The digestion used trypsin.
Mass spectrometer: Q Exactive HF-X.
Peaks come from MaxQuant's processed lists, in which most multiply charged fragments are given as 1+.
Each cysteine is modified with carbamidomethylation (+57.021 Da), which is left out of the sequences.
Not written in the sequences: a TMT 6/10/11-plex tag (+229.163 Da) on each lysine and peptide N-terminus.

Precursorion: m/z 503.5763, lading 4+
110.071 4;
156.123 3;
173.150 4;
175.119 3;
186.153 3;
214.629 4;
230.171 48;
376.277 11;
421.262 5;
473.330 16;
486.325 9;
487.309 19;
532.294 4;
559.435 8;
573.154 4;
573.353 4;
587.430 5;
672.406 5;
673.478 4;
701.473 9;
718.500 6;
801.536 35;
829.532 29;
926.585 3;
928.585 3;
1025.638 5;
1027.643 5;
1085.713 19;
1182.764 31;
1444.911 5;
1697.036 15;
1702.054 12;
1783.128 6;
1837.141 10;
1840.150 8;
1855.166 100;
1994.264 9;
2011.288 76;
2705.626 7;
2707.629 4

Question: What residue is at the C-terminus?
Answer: It is lysine (K).

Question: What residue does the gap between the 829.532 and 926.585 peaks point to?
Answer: The spacing of 97.053 matches proline (P), whose residue mass is 97.053.

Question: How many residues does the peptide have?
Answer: 10 residues in total.

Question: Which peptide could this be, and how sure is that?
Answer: KNQPPSKAPK
Chance of being right: 0.99

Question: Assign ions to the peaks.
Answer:
cleaved tag	230.171
y1	376.277
y2	473.330
y5-17^2	486.325
a1	559.435
b1	587.430
a2	673.478
b2	701.473
a3	801.536
b3	829.532
b4	926.585
y6	1085.713
y7	1182.764
parent	2011.288

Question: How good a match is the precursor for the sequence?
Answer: We calculate m/z 503.5763, so the error is 0.0 ppm.